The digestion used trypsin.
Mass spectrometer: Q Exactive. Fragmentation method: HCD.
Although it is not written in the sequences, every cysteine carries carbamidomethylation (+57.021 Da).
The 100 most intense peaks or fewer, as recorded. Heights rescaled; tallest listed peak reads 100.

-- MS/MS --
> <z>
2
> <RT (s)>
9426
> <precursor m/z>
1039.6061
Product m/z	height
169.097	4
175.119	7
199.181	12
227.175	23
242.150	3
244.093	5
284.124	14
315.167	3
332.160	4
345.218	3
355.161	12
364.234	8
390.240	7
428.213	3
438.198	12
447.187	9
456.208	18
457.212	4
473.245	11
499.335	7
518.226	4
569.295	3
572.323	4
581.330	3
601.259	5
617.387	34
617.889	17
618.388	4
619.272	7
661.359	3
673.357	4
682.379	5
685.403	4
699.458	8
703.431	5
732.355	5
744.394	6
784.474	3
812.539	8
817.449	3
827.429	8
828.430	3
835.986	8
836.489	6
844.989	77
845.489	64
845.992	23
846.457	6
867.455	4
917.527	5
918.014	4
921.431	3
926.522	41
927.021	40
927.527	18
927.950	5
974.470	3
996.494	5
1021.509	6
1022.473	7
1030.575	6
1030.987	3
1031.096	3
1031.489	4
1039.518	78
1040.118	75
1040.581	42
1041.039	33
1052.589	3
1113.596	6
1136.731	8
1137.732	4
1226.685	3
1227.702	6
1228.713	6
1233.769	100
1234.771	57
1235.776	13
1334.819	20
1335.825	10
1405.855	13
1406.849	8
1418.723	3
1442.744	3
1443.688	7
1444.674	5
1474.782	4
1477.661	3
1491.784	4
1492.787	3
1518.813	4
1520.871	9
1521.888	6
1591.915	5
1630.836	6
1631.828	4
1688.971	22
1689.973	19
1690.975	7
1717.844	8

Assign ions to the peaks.
1233.77 = y11+ | 844.99 = y16++ | 845.49 = y16++ 13C | 1234.77 = y11+ 13C | 926.52 = y17++ | 927.02 = y17++ 13C | 617.39 = y11++ | 227.18 = b2+ | 845.99 = y16++ 13C2 | 1688.97 = y16+ | 1334.82 = y12+ | 1689.97 = y16+ 13C | 456.21 = PADAT internal | 927.53 = y17++ 13C2 | 617.89 = y11++ 13C | 284.12 = PAD internal | 1405.86 = y13+ | 1235.78 = y11+ 13C2 | 199.18 = a2+ | 355.16 = PADA internal | 1335.83 = y12+ 13C | 447.19 = YPAD internal | 1520.87 = y14+ | 827.43 = b8-H2O+ | 812.54 = y7+ | 1406.85 = y13+ 13C | 699.46 = y6+ | 835.99 = y16-H2O++ | 390.24 = b3+ | 499.34 = y4+ | 1690.98 = y16+ 13C2 | 836.49 = y16-H2O++ 13C | 744.39 = b7+ | 1591.92 = y15+ | 703.43 = y13++ | 673.36 = b6+ | 332.16 = YPA internal | 918.01 = y17-NH3++ | 618.39 = y11++ 13C2 | 457.21 = PADAT internal 13C | 169.10 = PA internal | 1031.10 = p-NH3++ | 828.43 = b8-H2O+ 13C

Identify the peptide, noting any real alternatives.
LIYPADATPPQVLTVRPVK - very high, 99%

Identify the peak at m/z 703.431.
mz=703.431; ion=y13++; description=the last 13 residues (ATPPQVLTVRPVK), charge 2+

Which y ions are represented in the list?
y4, y6, y7, y11, y12, y13, y14, y15, y16 and y17.

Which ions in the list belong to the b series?
b2, b3, b6 and b7.

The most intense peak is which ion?
mz=1233.769; ion=y11+; description=the last 11 residues (PPQVLTVRPVK), charge 1+